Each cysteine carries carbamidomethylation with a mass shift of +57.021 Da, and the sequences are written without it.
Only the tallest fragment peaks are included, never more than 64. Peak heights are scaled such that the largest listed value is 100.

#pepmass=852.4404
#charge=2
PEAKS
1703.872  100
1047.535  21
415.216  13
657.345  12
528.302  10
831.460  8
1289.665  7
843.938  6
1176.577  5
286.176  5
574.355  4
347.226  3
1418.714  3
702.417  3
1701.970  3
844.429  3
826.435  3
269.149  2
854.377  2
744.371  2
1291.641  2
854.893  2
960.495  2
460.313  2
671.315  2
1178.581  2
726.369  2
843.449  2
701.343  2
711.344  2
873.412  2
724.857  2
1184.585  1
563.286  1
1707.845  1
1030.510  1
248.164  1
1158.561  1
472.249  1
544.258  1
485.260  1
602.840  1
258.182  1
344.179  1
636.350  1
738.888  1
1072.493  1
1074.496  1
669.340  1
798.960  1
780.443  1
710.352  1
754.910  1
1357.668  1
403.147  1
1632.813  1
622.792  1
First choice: AK(+86.04)EIESEEQNLVTK
Confidence: high
Next best: n/a
Mods: hydroxyisobutyrylation on K2
Elemental formula: C72H122N18O29
Theoretical neutral mass: 1702.8625 Da
Share of listed intensity explained: 84%
Backbone bonds with an ion: 12 of 13
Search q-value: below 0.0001
From protein: Delta(14)-sterol reductase LBR (Lbr, Q3U9G9)
Residues: 187-200
Order not shown by the fragments: T13-K14
Assigned peaks: 1703.872 -> parent | 1047.535 -> y9 | 415.216 -> b3 | 657.345 -> b5 | 528.302 -> b4 | 831.460 -> y7 | 1289.665 -> y11 | 843.938 -> parent-NH3++ | 1176.577 -> y10 | 286.176 -> b2 | 574.355 -> y5 | 347.226 -> y3 | 1418.714 -> y12 | 702.417 -> y6 | 269.149 -> b2-NH3 | 744.371 -> b6 | 960.495 -> y8 | 460.313 -> y4 | 726.369 -> b6-H2O | 843.449 -> parent-H2O++ | 701.343 -> y12-NH3++ | 873.412 -> b7 | 1030.510 -> y9-NH3 | 248.164 -> y2 | 1158.561 -> y10-H2O | 472.249 -> y8-NH3++ | 258.182 -> a2 | 344.179 -> int K(+86.04)E | 1357.668 -> b11 | 1632.813 -> y13 | 622.792 -> b10++

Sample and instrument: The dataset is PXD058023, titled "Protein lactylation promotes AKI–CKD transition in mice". Derived from Mus musculus. Digested with trypsin. Acquisition instrument: timsTOF Pro. The software merged each recognised isotope cluster into one peak at charge 1.